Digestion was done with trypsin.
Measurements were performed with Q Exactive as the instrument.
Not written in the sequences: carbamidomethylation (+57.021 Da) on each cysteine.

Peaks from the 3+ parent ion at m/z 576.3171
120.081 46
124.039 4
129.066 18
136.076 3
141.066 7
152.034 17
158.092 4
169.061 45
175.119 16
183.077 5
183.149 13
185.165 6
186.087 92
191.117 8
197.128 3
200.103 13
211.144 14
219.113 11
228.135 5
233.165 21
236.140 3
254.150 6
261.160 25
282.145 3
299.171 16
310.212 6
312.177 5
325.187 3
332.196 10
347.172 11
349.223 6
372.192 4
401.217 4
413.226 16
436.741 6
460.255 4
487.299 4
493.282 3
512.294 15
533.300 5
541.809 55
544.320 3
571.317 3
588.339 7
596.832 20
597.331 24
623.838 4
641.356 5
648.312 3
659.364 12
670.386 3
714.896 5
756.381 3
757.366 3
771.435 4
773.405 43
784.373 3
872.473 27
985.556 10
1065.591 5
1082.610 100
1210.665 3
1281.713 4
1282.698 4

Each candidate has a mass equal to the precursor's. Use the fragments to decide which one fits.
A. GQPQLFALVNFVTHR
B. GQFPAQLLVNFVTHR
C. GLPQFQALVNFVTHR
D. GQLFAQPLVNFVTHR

Option D.

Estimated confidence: 0.99
Peak annotations: F immonium = 120.08, a2 = 158.09, b2-NH3 = 169.06, y1 = 175.12, internal PL-CO = 183.15, b2 = 186.09, internal FA-CO = 191.12, internal AQ = 200.10, internal PL = 211.14, internal FA = 219.11, internal LF-CO = 233.17, internal LF = 261.16, b3-NH3 = 282.15, b3 = 299.17, internal PLV = 310.21, y2 = 312.18, internal LFA = 332.20, internal FAQ = 347.17, y3 = 413.23, y7^2 = 436.74, internal QLFA = 460.26, y8^2 = 493.28, y4 = 512.29, y9-NH3^2 = 533.30, y9^2 = 541.81, y10-H2O^2 = 596.83, y10-NH3^2 = 597.33, y11^2 = 641.36, y5 = 659.36, y12^2 = 714.90, y6-NH3 = 756.38, y13^2 = 771.44, y6 = 773.41, y7 = 872.47, y8 = 985.56, y9-NH3 = 1065.59, y9 = 1082.61, y10 = 1210.67, y11 = 1281.71